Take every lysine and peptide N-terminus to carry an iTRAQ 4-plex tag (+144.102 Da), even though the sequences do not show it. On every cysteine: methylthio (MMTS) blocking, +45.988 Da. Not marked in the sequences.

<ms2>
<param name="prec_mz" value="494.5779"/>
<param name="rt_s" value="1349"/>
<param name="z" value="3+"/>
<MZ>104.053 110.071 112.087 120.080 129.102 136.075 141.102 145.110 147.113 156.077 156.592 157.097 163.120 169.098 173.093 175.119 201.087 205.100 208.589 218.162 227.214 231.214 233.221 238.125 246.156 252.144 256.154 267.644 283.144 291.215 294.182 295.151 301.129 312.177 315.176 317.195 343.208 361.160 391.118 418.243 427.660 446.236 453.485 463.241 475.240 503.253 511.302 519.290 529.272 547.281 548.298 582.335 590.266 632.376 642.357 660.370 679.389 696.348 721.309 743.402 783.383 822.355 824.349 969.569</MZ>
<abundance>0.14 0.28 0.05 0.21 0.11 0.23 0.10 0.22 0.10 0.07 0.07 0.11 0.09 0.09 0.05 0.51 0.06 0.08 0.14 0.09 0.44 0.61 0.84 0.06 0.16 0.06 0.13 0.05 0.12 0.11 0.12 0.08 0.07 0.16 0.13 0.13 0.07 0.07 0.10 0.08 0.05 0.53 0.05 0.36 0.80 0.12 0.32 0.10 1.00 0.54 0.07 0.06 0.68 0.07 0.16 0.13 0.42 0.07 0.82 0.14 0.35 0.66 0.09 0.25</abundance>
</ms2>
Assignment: TAETLTMDYHR (confidence 99%)
Formula: C60[13C]3H100N17[15N]O21S
Precursor error: +1.1 ppm
Matched intensity: 57%
Cleavages seen: 10 of 10
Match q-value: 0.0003
Measured neutral mass: 1480.712 Da
Fragment annotation: Imm-M 104.053; Imm-H 110.071; Imm-R-NH3 112.087; Imm-Y 136.075; tag ion 145.110; y2++ 156.592; int AE-CO 173.093; y1+ 175.119; int AE 201.087; a1+ 218.162; y3++ 238.125; b1+ 246.156; y2-NH3+ 295.151; int YH 301.129; y2+ 312.177; b2+ 317.195; y5++ 361.160; a3+ 418.243; b3+ 446.236; y3+ 475.240; a4+ 519.290; b4-H2O+ 529.272; b4+ 547.281; y4+ 590.266; a5+ 632.376; b5-H2O+ 642.357; b5+ 660.370; y5+ 721.309; b6-H2O+ 743.402; y6+ 822.355

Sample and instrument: The study's record names Triticum aestivum and Triticum turgidum subsp. durum. The sample: material: wholemeal flour (grain); extract: total extractable protein (50% 1-propanol, Tris-HCl, DTT), tryptic peptides; itraq mix: control cultivar (114, 116) and ATI-silenced line (115, 117). The sample was digested using trypsin. Source instrument: Q Exactive HF.